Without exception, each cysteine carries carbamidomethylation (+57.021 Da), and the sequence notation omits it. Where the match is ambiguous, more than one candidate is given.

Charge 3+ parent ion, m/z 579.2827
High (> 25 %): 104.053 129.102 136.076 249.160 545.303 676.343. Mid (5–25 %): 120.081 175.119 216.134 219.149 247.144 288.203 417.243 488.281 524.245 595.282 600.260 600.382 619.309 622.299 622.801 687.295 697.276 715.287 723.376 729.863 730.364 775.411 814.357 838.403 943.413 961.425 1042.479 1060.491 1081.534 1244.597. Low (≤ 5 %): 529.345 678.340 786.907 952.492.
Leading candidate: VFDKESN(-17.03)GTVMGAELR, likely, 70%
Identified fragments: M immonium at 104.053, F immonium at 120.081, y1 at 175.119, a2 at 219.149, b2 at 247.144, y2 at 288.203, y3 at 417.243, y4 at 488.281, y5 at 545.303, b5 at 619.309, y6 at 676.343, y7 at 775.411, b9-H2O at 943.413, b9 at 961.425, b10-H2O at 1042.479, b10 at 1060.491

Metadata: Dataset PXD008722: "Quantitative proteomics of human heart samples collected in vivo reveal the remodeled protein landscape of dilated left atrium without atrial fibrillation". Species: Homo sapiens. The sample: material: right atrium biopsy; clinical group: mitral valve regurgitation; fraction: 10. Protein cleavage by trypsin. Fragment spectra were generated by HCD and measured on Q Exactive.